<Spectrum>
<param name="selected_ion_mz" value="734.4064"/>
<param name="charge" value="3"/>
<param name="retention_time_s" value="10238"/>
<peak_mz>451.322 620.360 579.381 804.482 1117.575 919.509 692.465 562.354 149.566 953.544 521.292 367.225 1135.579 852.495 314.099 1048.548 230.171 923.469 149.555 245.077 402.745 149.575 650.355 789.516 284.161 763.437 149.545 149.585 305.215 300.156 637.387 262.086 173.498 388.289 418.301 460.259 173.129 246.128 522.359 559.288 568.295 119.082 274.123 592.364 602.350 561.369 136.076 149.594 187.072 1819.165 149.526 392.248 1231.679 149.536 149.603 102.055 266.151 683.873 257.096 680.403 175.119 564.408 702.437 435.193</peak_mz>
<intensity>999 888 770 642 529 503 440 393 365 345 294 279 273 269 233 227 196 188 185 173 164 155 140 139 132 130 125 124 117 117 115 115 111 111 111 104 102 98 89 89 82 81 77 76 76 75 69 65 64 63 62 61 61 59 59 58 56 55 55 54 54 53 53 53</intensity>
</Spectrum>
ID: (+304.21)-SEVLADESITC(+57.02)LQK(+304.21) (confident)
Modified residues: a TMTpro tag on the N-terminus, carbamidomethylation on C11 and a TMTpro tag on K14; Explained intensity: 63%; Backbone bonds with an ion: 12 of 13; Protein match: Protein regulator of cytokinesis 1 (Prc1, Q99K43); Taxon: Mus musculus; Order not shown by the fragments: L4-A5
Labelled peaks:
E immonium	102.055
int(AD)	187.072
int(DE)	245.077
int(C(+57.02)L-CO)	246.128
int(TC(+57.02))	262.086
int(C(+57.02)L)	274.123
int(LAD)	300.156
tag ion	305.215
b1	392.248
y1	451.322
b2	521.292
y2-H2O	561.369
y2-NH3	562.354
y2	579.381
a3	592.364
b3-H2O	602.350
b3	620.360
y3	692.465
b5	804.482
y4	852.495
b6	919.509
y5	953.544
b7	1048.548
b8-H2O	1117.575
b8	1135.579

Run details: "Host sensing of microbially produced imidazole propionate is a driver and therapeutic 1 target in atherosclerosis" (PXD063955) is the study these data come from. The sample material stems from Mus musculus. The digesting enzyme was trypsin. These are HCD spectra acquired on Orbitrap Fusion.